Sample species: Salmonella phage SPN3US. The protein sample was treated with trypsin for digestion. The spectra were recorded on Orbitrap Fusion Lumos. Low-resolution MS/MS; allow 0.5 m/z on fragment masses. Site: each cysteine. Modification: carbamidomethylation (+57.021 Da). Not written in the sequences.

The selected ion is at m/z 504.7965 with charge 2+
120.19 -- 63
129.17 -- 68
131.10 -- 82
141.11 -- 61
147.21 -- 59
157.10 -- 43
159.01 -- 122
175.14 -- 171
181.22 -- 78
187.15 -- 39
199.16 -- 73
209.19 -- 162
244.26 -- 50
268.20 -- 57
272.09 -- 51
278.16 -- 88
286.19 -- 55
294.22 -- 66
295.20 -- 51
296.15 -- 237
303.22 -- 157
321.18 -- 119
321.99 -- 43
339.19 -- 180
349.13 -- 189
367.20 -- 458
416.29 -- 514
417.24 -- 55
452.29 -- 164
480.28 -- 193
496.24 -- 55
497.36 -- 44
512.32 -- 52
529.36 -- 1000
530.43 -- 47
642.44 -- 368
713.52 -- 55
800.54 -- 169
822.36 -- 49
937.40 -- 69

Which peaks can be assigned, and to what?
175.14 y(1) | 303.22 y(2) | 416.29 y(3) | 529.36 y(4) | 642.44 y(5) | 713.52 y(6) | 800.54 y(7) | 209.19 b(2) | 296.15 b(3) | 367.20 b(4) | 480.28 b(5) | 157.10 y(1)-H2O | 286.19 y(2)-NH3 | 512.32 y(4)-NH3 | 278.16 b(3)-H2O | 349.13 b(4)-H2O | 181.22 a(2) | 268.20 a(3) | 339.19 a(4) | 452.29 a(5) | 417.24 y(3) 13C | 530.43 y(4) 13C

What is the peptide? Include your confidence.
(-17.03)-QPSAIILQR
Reliability: 0.99

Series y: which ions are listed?
y1, y2, y3, y4, y5, y6 and y7.